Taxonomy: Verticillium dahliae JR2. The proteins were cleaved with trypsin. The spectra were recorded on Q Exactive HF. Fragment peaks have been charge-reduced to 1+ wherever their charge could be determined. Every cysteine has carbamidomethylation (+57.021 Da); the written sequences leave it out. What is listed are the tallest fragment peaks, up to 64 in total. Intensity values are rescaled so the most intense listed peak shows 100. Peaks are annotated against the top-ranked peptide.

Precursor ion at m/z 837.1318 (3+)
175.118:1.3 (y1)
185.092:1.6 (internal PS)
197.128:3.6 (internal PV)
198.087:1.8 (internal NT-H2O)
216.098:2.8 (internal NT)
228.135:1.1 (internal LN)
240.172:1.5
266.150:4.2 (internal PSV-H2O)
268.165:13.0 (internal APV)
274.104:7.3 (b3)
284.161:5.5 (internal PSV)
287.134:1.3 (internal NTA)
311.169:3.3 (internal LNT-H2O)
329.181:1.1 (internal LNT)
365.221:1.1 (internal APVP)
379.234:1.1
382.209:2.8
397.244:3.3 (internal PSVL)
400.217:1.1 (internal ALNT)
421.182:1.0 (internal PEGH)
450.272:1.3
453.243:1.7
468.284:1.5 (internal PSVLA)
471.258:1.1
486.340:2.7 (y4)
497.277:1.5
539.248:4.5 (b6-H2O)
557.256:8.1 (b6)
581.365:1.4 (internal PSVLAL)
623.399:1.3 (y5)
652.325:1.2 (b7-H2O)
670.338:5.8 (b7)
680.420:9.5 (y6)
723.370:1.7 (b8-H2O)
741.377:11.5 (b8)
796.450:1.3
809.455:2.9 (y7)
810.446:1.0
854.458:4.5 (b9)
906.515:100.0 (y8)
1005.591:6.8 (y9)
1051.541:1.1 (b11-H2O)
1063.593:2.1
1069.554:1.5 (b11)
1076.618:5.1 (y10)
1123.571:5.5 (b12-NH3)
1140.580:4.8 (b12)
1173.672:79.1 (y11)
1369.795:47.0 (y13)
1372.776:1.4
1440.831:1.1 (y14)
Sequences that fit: {"TGDPSVLALNTAPVPAVPEGHVLVR": 0.99}
Modified residues: none
Monoisotopic mass: 2508.3700 Da
Error: +1.4 ppm
Matched intensity: 96%
Bond coverage: 16 of 24
Source protein: Probable quinone oxidoreductase (BJF96_g8850, A0A2J8EYR9)
Taxon: Verticillium dahliae
Precursor neutral mass: 2508.374 Da